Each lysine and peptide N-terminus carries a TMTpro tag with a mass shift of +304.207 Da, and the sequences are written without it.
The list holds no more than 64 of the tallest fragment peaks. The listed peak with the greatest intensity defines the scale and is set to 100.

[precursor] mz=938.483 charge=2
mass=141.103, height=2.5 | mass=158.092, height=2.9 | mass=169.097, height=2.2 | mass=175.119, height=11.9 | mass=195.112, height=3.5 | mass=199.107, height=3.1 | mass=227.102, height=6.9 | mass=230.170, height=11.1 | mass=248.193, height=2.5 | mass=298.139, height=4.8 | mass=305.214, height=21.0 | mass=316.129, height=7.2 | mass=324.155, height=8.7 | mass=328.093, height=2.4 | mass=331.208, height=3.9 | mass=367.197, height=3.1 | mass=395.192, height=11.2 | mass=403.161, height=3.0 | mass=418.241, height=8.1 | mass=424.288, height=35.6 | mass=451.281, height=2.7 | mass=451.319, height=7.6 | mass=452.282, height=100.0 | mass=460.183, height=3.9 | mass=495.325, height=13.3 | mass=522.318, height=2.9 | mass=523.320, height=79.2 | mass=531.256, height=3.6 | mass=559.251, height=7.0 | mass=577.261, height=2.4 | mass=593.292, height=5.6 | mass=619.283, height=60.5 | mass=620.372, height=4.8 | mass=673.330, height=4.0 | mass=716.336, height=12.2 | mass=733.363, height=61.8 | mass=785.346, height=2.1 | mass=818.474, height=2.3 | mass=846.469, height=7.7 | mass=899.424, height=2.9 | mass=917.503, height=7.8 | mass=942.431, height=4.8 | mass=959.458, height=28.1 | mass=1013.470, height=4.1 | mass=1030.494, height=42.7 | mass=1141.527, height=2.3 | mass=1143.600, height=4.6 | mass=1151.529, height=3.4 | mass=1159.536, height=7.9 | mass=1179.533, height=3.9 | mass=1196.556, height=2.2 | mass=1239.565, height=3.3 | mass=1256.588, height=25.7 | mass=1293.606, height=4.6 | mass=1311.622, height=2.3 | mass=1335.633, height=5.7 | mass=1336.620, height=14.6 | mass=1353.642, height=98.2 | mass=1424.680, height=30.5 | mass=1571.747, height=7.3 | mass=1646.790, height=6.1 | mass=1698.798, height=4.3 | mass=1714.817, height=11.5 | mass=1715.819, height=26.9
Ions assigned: 175.119 y1 +R, 331.208 y3 +GV, 418.241 y4 +S, 733.363 y6 +PW[Dioxidation], 959.458 y8 +PE, 1030.494 y9 +A, 1159.536 y10 +E, 1256.588 y11 +P, 1353.642 y12 +P, 1424.680 y13 +A, 452.282 b1 +F, 523.320 b2 +A, 620.372 b3 +P, 846.469 b5 +PE, 917.503 b6 +A, 1143.600 b8 +PE, 158.092 y1-NH3, 619.283 y5-NH3, 716.336 y6-NH3, 942.431 y8-NH3, 1013.470 y9-NH3, 1141.527 y10-H2O, 1239.565 y11-NH3, 1335.633 y12-H2O, 1336.620 y12-NH3, 424.288 a1, 495.325 a2, 818.474 a5, 141.103 internal AP-CO, 169.097 internal AP, 195.112 internal PP, 199.107 internal PE-CO, 227.102 internal PE, 298.139 internal PEA, 316.129 internal PW[Dioxidation], 324.155 internal PPE, 395.192 internal APPE, 403.161 internal PW[Dioxidation]S, 460.183 internal PW[Dioxidation]SG, 559.251 internal PW[Dioxidation]SGV, 305.214 whole tag
Candidates, best first:
#1 FAPPEAPEPW[Dioxidation]SGVR (0.90)
Modified residues: dioxidation on W10 | Molecular formula: C80[13C]7H127N19[15N]2O25 | Calculated mass: 1874.9488 Da | Bonds covered: 10 of 13 | Measured neutral mass: 1874.951 Da

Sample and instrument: The sample under study is from Mus musculus. Sample conditions: strain: C57BL/6J; genotype: wild type; mixed in run: ages 6, 15, 24 and 30 months. Enzyme used for proteolysis: trypsin. The spectra were recorded on Orbitrap Fusion Lumos.